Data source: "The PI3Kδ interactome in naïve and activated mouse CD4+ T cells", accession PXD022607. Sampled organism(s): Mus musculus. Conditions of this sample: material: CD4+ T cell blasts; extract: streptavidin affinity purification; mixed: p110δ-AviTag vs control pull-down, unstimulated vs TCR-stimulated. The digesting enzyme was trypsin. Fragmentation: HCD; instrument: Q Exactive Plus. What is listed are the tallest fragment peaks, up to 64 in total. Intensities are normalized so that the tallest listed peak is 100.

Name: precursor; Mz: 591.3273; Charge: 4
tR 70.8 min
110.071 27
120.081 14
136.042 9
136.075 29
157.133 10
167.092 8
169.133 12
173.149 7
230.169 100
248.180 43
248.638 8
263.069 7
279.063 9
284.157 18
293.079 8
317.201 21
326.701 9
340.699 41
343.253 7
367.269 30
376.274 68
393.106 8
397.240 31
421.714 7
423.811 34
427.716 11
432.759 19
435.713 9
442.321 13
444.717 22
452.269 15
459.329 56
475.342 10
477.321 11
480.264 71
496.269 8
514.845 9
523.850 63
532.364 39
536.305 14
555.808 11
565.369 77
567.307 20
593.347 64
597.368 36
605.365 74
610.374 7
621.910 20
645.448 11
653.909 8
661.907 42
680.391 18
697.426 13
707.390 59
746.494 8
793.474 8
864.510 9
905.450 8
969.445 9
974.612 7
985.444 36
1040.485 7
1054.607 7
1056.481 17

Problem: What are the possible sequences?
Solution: (+229.16)-SYLNM(+15.99)DAIM(+31.99)EAIK(+229.16)K(+229.16)
Assignment confidence: very likely, 90%

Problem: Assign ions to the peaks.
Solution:
* 136.075 = Imm-Y
* 230.169 = intact tag
* 263.069 = internal M(+15.99)D
* 293.079 = internal M(+31.99)E
* 317.201 = b1
* 367.269 = y2 2+
* 376.274 = y1
* 423.811 = y3 2+
* 452.269 = a2
* 459.329 = y4 2+
* 480.264 = b2
* 514.845 = y5-H2O 2+
* 523.850 = y5 2+
* 593.347 = b3
* 605.365 = y6 2+
* 661.907 = y7 2+
* 697.426 = y8 2+
* 707.390 = b4
* 905.450 = b6-CH4SO
* 969.445 = b6
* 1040.485 = b7

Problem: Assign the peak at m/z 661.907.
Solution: m/z 661.907 is assigned as y7 2+, that is, the last 7 residues (IMEAIKK), charge 2+.

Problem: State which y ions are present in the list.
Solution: y1, y2, y3, y4, y5, y6, y7 and y8.